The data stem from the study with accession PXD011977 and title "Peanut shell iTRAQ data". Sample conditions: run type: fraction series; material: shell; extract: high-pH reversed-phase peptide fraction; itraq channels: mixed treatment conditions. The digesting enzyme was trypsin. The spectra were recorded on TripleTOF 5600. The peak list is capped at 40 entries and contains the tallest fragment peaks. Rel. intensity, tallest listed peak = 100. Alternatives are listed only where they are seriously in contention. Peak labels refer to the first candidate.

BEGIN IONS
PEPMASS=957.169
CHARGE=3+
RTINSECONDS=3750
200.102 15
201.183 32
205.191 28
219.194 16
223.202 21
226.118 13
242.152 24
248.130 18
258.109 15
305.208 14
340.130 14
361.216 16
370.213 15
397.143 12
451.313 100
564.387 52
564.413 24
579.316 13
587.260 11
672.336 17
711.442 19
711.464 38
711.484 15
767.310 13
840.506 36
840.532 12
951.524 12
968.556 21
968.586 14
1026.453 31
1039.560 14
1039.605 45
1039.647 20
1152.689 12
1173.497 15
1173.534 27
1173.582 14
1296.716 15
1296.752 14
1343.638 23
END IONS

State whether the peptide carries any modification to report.
Yes; an iTRAQ 8-plex tag on K26.

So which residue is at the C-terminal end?
Lysine (K).

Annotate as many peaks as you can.
y1 (451.313), y2 (564.413), y3 (711.464), y4 (840.506), y5 (968.586), y6 (1039.605), y7 (1152.689), y9 (1296.752), b2 (242.152), b3 (370.213), b12 (1026.453), b13 (1173.534), b15 (1343.638), int. AQ (200.102), int. EQ (258.109)

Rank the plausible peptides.
LQQGGGGGEQGGFLGMVGSLAQEFLK[iTRAQ8plex]
Probability correct: 99%